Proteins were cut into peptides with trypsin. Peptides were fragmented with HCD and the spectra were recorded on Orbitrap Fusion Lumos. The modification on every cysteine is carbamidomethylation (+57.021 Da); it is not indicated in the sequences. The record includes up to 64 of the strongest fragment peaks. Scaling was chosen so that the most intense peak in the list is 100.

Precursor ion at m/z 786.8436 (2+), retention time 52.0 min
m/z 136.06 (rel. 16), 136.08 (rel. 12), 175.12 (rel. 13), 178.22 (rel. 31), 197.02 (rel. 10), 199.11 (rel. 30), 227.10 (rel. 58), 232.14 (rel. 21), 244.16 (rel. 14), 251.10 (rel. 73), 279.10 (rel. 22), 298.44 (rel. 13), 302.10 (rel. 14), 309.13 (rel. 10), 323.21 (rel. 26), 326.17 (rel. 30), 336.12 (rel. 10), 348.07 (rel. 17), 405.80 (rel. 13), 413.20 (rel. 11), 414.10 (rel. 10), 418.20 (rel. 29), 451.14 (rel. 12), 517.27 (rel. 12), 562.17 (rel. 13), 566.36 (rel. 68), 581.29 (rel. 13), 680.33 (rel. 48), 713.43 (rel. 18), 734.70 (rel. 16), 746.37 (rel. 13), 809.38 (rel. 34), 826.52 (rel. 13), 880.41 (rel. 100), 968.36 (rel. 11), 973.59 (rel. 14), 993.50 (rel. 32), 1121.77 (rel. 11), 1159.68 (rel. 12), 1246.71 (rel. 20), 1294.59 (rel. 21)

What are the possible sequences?
DYGDEIAEYVGEGR (0.99)

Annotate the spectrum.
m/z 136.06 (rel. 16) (none), 136.08 (rel. 12) (immonium Y), 175.12 (rel. 13) (y1), 178.22 (rel. 31) (none), 197.02 (rel. 10) (none), 199.11 (rel. 30) (none), 227.10 (rel. 58) (none), 232.14 (rel. 21) (y2), 244.16 (rel. 14) (none), 251.10 (rel. 73) (a2), 279.10 (rel. 22) (b2), 298.44 (rel. 13) (none), 302.10 (rel. 14) (int(GDE)), 309.13 (rel. 10) (none), 323.21 (rel. 26) (none), 326.17 (rel. 30) (none), 336.12 (rel. 10) (b3), 348.07 (rel. 17) (none), 405.80 (rel. 13) (none), 413.20 (rel. 11) (none), 414.10 (rel. 10) (none), 418.20 (rel. 29) (y4), 451.14 (rel. 12) (b4), 517.27 (rel. 12) (y5), 562.17 (rel. 13) (b5-H2O), 566.36 (rel. 68) (none), 581.29 (rel. 13) (none), 680.33 (rel. 48) (y6), 713.43 (rel. 18) (none), 734.70 (rel. 16) (none), 746.37 (rel. 13) (none), 809.38 (rel. 34) (y7), 826.52 (rel. 13) (none), 880.41 (rel. 100) (y8), 968.36 (rel. 11) (none), 973.59 (rel. 14) (none), 993.50 (rel. 32) (y9), 1121.77 (rel. 11) (none), 1159.68 (rel. 12) (none), 1246.71 (rel. 20) (none), 1294.59 (rel. 21) (y12)

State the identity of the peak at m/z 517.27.
m/z 517.27 is due to y5, that is, the last 5 residues (VGEGR), charge 1+.

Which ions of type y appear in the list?
y1, y2, y4, y5, y6, y7, y8, y9 and y12.

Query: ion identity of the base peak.
m/z 880.41 is labelled y8, which refers to the last 8 residues (AEYVGEGR), charge 1+.